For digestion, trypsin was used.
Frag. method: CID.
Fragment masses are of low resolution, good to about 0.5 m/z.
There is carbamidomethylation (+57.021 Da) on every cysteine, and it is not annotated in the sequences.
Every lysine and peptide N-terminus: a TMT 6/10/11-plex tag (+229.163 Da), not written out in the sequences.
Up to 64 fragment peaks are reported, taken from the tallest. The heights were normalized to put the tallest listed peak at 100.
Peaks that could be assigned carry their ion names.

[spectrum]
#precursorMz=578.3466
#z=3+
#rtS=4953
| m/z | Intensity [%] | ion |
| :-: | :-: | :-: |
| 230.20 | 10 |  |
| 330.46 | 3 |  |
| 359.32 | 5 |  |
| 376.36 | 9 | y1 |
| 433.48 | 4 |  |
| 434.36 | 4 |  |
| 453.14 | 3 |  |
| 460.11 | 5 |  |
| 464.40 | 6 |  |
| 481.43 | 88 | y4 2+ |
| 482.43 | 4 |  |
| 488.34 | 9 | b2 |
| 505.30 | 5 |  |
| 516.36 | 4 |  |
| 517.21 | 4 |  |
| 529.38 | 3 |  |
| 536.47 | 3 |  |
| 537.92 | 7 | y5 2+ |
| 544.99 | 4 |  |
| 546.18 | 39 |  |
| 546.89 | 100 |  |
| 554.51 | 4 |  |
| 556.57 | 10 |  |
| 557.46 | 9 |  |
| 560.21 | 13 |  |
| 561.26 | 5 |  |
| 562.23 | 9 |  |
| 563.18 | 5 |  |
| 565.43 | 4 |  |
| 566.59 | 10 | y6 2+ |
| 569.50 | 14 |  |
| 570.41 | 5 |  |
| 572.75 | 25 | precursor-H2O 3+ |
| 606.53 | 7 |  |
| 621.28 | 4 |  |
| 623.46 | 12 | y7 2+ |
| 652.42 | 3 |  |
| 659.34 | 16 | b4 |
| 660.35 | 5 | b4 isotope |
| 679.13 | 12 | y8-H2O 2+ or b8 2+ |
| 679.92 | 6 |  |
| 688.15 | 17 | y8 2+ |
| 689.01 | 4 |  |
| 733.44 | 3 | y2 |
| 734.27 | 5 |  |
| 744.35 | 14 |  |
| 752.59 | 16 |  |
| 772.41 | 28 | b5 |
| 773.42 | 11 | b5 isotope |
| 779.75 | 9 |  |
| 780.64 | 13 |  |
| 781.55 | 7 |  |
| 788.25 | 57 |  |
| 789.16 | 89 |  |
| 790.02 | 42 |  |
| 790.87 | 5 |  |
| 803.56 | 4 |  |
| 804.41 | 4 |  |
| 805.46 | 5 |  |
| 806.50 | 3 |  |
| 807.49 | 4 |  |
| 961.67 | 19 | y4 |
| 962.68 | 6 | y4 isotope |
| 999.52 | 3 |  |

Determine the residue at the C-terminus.
It is lysine (K).

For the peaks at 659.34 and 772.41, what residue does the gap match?
Measured gap 113.07 versus residue mass 113.08: a match to leucine or isoleucine (L/I).

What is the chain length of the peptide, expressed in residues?
Peptide length = 9 residues.

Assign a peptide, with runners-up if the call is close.
1) EENGIPMKK: 0.99

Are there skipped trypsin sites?
Missed after K8; count 1.